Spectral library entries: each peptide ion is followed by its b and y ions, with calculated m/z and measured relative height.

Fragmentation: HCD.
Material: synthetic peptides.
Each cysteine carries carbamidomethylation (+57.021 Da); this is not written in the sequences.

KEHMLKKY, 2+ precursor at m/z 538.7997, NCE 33
• 182.081 | 20 y1
• 258.145 | 13 b2
• 310.176 | 72 y2
• 395.204 | 18 b3
• 410.231 | 38 y6^2+
• 438.271 | 15 y3
• 448.263 | 100 b7^2+
• 474.752 | 8 y7^2+
• 526.244 | 30 b4
• 551.355 | 15 y4
• 639.328 | 62 b5
• 682.396 | 23 y5
• 767.423 | 55 b6
• 819.455 | 42 y6
• 895.518 | 10 b7
• 948.497 | 23 y7

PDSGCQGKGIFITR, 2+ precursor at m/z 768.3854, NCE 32
• 175.119 | 20 y1
• 213.087 | 12 b2
• 276.167 | 13 y2
• 300.119 | 10 b3
• 357.140 | 5 b4
• 389.251 | 10 y3
• 517.171 | 7 b5
• 536.319 | 24 y4
• 590.319 | 9 y10^2+
• 618.830 | 13 y11^2+
• 645.230 | 7 b6
• 649.403 | 7 y5
• 662.346 | 100 y12^2+
• 706.425 | 51 y6
• 719.859 | 32 y13^2+
• 830.346 | 11 b8
• 834.520 | 19 y7
• 887.368 | 2 b9
• 891.541 | 49 y8
• 1000.452 | 8 b10
• 1019.600 | 21 y9
• 1147.520 | 4 b11
• 1179.630 | 8 y10
• 1236.652 | 9 y11
• 1260.604 | 5 b12
• 1323.684 | 9 y12
• 1438.711 | 5 y13

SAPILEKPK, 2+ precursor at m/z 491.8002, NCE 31
• 159.076 | 8 b2
• 244.166 | 7 y2
• 256.129 | 3 b3
• 364.239 | 1 y6^2+
• 369.213 | 1 b4
• 372.261 | 6 y3
• 412.766 | 100 y7^2+
• 448.284 | 4 y8^2+
• 501.303 | 9 y4
• 614.387 | 54 y5
• 727.471 | 18 y6
• 824.524 | 20 y7

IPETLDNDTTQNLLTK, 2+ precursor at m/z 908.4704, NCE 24
• 147.113 | 5 y1
• 211.144 | 7 b2
• 248.160 | 17 y2
• 340.187 | 10 b3
• 361.245 | 13 y3
• 441.234 | 12 b4
• 474.329 | 4 y4
• 554.318 | 7 b5
• 588.372 | 6 y5
• 669.345 | 10 b6
• 716.430 | 4 y6
• 738.881 | 3 y13^2+
• 783.388 | 3 b7
• 803.402 | 2 y14^2+
• 817.478 | 5 y7
• 851.928 | 100 y15^2+
• 898.415 | 7 b8
• 918.525 | 11 y8
• 999.463 | 2 b9
• 1033.552 | 7 y9
• 1100.511 | 1 b10
• 1147.595 | 12 y10
• 1228.569 | 2 b11
• 1262.622 | 19 y11
• 1342.612 | 4 b12
• 1375.706 | 8 y12
• 1455.696 | 5 b13
• 1476.754 | 10 y13
• 1568.780 | 4 b14
• 1605.797 | 7 y14
• 1702.849 | 1 y15

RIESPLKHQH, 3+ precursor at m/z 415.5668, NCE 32
• 156.077 | 60 y1
• 211.101 | 7 y3^2+
• 270.192 | 9 b2
• 275.148 | 3 y4^2+
• 284.135 | 15 y2
• 380.217 | 5 y6^2+
• 399.235 | 30 b3
• 421.194 | 23 y3
• 423.733 | 2 y7^2+
• 481.283 | 3 b8^2+
• 486.267 | 100 b4
• 545.312 | 5 b9^2+
• 549.289 | 19 y4
• 583.320 | 3 b5
• 662.373 | 8 y5
• 696.404 | 23 b6
• 759.426 | 3 y6
• 824.499 | 22 b7
• 846.458 | 2 y7